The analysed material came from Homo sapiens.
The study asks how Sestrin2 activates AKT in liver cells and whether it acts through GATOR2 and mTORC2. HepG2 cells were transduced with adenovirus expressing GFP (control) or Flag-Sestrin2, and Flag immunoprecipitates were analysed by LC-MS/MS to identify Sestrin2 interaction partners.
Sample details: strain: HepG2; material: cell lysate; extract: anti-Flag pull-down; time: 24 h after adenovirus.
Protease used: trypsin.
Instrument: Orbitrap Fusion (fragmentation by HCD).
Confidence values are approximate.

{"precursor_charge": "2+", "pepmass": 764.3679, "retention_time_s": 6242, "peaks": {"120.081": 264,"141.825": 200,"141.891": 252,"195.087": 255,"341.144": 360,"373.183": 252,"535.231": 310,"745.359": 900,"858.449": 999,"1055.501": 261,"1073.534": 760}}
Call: GHPQDPLLSQFSAM
Chance of being right: 85%
Runners-up: another sequence or form [15%]
PTMs: none
Molecular formula: C67H102N18O21S
Monoisotopic mass: 1526.7188 Da
Share of listed intensity explained: 85%
Protein match: Gem-associated protein 4 (GEMIN4, P57678)
Measured neutral mass: 1526.721 Da
Termini: one end was not made by the enzyme
Order taken from the database: G1-H2, P3-D5, P6-L7, S9-Q10, F11-M14
Annotated peaks:
Imm-F: 120.081
b2: 195.087
int PQD: 341.144
b7 2+: 373.183
b5: 535.231
b7: 745.359
b8: 858.449
b10: 1073.534